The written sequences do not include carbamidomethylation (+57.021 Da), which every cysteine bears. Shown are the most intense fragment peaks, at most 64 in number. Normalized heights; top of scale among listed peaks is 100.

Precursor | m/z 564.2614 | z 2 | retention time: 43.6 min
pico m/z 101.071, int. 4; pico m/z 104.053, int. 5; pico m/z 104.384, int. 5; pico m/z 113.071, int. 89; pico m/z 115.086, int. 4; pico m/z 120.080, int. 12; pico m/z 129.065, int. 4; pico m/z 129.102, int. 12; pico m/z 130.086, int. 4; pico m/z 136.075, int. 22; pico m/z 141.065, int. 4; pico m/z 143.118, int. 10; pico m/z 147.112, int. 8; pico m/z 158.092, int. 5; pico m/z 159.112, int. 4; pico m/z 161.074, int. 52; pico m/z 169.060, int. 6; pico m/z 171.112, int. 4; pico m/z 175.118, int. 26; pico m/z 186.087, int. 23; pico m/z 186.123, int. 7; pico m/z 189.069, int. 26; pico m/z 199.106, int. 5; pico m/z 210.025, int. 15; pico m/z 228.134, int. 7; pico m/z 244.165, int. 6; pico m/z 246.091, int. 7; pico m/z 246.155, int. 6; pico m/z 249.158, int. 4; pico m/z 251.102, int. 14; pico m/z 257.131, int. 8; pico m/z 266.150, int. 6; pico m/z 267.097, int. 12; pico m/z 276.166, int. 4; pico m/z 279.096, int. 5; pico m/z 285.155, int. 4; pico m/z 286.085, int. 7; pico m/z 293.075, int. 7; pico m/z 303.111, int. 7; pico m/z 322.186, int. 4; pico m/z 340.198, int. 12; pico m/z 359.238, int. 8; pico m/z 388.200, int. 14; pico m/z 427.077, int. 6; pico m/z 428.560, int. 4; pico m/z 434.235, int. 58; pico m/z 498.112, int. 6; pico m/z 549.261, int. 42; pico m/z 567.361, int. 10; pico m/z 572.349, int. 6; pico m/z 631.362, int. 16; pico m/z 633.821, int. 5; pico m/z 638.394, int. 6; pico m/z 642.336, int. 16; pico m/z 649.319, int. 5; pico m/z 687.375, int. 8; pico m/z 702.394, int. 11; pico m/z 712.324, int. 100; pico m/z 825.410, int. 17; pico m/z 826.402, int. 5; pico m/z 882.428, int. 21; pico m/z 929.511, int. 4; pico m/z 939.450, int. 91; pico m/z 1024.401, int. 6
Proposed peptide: GMGGLYDGTTR [99%]
Mass error: +0.5 ppm | Matched intensity: 56% | Bonds covered: 8 of 10 | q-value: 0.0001 | Precursor neutral mass: 1126.508 Da | Order not fixed by the main ion series: G1-M2, G8-T9
Fragment assignments:
ion	m/z
imm(M)	104.053
imm(Y)	136.075
int. GL-CO	143.118
y1-NH3	158.092
a2	161.074
int. GL	171.112
y1	175.118
b2	189.069
int. GGL	228.134
b3	246.091
int. YD-CO	251.102
y2	276.166
int. YD	279.096
b4	303.111
y4	434.235
y5	549.261
y6	712.324
y7	825.410
y8	882.428
y9	939.450

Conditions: Species of origin: Marchantia polymorpha. The peptides come from proteins digested with trypsin. The peptide ions were fragmented by HCD; the mass spectrometer was Q Exactive Plus.